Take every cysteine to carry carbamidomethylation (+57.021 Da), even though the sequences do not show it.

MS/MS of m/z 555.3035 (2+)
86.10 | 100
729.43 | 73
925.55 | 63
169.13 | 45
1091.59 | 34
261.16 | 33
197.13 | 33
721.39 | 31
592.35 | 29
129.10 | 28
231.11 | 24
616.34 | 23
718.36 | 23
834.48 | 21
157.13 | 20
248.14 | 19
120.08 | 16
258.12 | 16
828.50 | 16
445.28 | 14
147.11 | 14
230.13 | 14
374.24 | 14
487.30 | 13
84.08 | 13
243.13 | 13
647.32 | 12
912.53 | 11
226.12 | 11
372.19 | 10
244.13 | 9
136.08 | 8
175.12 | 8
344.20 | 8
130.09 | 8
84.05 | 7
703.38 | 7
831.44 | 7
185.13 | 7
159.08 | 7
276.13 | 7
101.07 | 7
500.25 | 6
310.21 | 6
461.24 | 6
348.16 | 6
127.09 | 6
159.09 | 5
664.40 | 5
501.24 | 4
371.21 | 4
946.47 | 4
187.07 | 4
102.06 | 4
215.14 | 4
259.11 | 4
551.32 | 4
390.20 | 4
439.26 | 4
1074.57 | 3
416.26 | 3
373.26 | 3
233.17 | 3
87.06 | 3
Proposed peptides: {"QFIEFALNK": 0.65, "QFIEFAINK": 0.35}
These differ only by I and L, which have the same mass.
Measured neutral mass: 1108.592 Da
Marked peaks (top candidate): Imm-E-18 at 84.05, Imm-K-17 at 84.08, Imm-L/I at 86.10, Imm-N at 87.06, a1 at 101.07, Imm-E at 102.06, Imm-F at 120.08, y1-18 at 129.10, y1-17 at 130.09, y1 at 147.11, internal AL-28 at 157.13, internal AL at 185.13, internal IE-28 at 215.14, internal IE at 243.13, y2-17 at 244.13, a2 at 248.14, b2-18 at 258.12, b2-17 at 259.11, y2 at 261.16, b2 at 276.13, internal EFA at 348.16, b3-18 at 371.21, b3-17 at 372.19, y3 at 374.24, internal FIE at 390.20, y4 at 445.28, internal IEFA at 461.24, b4-18 at 500.25, b4-17 at 501.24, y5 at 592.35, b5-18 at 647.32, y6-18 at 703.38, b6-18 at 718.36, y6 at 721.39, b7-18 at 831.44, y7 at 834.48, b8-17 at 946.47

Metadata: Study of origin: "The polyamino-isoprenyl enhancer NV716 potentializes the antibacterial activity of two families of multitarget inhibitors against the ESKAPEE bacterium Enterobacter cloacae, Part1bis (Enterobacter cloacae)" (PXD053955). The sample material stems from Enterobacter cloacae. Protease: trypsin. The spectra were recorded on Q Exactive Plus. The software merged each recognised isotope cluster into one peak at charge 1.